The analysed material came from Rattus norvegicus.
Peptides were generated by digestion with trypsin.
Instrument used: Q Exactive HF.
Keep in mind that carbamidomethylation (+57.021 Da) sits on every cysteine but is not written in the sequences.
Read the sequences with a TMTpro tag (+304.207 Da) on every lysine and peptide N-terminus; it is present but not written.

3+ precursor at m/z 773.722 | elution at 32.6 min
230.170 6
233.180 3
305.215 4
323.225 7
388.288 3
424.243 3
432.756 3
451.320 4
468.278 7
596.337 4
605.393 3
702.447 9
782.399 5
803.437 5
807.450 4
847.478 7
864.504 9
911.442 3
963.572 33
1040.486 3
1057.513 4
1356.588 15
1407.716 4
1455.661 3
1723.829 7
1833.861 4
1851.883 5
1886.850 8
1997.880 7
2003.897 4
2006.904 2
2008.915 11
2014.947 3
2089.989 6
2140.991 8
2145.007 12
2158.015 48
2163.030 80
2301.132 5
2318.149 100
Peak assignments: 305.215 -> tag ion; 424.243 -> y4-NH3²⁺; 432.756 -> y4²⁺; 451.320 -> y1; 468.278 -> b1; 596.337 -> b2; 782.399 -> b4; 847.478 -> y4-NH3; 864.504 -> y4; 911.442 -> b5; 963.572 -> y5; 1040.486 -> b6; 1356.588 -> b9; 1455.661 -> b10; 1723.829 -> y12; 1833.861 -> y13-H2O; 1851.883 -> y13
Rank 1: YQGEEENSDVPCRK - confident
Modifications: only the fixed ones
Chemical formula: C85[13C]14H157N23[15N]4O34S
Backbone bonds with an ion: 8 of 13
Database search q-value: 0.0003
Measured neutral mass: 2318.144 Da
Stretches of unproven order: G3-E4, N7-D9, P11-R13